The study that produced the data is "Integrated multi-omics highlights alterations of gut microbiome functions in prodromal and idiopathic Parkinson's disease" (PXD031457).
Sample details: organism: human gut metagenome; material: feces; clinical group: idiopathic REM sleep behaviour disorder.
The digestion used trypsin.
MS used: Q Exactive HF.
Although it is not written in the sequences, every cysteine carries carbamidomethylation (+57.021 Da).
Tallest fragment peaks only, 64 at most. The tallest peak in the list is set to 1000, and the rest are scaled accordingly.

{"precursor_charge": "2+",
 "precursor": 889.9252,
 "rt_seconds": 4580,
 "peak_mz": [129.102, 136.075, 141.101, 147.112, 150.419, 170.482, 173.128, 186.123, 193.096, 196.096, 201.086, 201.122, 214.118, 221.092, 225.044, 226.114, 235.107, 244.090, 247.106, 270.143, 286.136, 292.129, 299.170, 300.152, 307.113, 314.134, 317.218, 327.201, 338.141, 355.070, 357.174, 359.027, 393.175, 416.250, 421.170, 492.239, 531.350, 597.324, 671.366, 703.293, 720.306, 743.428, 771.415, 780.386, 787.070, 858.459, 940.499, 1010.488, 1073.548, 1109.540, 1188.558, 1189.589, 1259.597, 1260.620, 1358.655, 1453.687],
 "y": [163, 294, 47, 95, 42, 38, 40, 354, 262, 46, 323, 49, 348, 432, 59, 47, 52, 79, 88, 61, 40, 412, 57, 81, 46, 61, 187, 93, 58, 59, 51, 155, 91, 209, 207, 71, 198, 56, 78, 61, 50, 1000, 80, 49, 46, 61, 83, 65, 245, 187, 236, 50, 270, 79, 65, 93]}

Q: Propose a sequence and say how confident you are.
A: GYAEVADGSADPDTLGIK, probability 0.99

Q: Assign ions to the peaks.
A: 743.428: y7 | 221.092: b2 | 292.129: b3 | 201.086: AE internal | 136.075: imm. Y | 1259.597: y13 | 193.096: a2 | 1073.548: y11 | 1188.558: y12 | 421.170: b4 | 531.350: y5 | 317.218: y3 | 129.102: y1-H2O | 147.112: y1 | 393.175: a4 | 300.152: AEV internal | 1358.655: y14 | 858.459: y8 | 314.134: PDT internal | 597.324: PDTLGI internal | 235.107: YA internal | 286.136: VAD internal

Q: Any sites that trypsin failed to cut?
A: Missed sites: 0.